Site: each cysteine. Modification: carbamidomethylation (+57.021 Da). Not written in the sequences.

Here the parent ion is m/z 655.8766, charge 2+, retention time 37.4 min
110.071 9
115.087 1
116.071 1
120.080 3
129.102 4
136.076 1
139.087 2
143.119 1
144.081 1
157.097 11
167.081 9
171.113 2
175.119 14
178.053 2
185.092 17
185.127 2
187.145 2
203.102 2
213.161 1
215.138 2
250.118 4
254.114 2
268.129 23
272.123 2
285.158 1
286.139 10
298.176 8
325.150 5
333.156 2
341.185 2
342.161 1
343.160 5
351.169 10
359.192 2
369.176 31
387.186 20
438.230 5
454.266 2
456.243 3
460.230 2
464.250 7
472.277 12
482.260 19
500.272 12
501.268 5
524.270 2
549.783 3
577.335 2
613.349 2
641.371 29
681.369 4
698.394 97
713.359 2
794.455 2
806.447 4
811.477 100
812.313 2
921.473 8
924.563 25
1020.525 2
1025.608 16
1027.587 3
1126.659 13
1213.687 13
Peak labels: y1 +R at 175.119; y6 at 641.371; y7 +G at 698.394; y8 +I at 811.477; y9 +I at 924.563; y10 +T at 1025.608; y11 +T at 1126.659; y12 +S at 1213.687; b2 +PS at 185.092; b3 +T at 286.139; b4 +T at 387.186; b5 +I at 500.272; b6 +I at 613.349; y7-NH3 at 681.369; y7-NH3 2+ at 341.185; y8-NH3 at 794.455; y9-NH3 2+ at 454.266; b2-H2O at 167.081; b3-H2O at 268.129; b4-H2O at 369.176; b5-H2O at 482.260; a2 at 157.097; a4 at 359.192; a5 at 472.277; internal IG-CO at 143.119; internal IG at 171.113; internal AI at 185.127; internal TI-CO at 187.145; internal TT at 203.102; internal TI at 215.138
Match: PSTTIIGPNAAIR, very strong
Elemental formula: C57H99N17O18 | Monoisotopic mass: 1309.7354 Da | Matched intensity: 81% | Bond coverage: 8 of 12 | From protein: 5-oxopent-3-ene-1,2,5-tricarboxylate decarboxylase (RAM_08625, A0A9R0U772) | Residues: 88-100 | Neutral mass: 1309.739 Da | Order not shown by the fragments: P8-I12

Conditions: In terms of species, the sample is from Amycolatopsis mediterranei S699. Recorded for this sample: material: cells. Proteolysis: trypsin. Recorded on Q Exactive.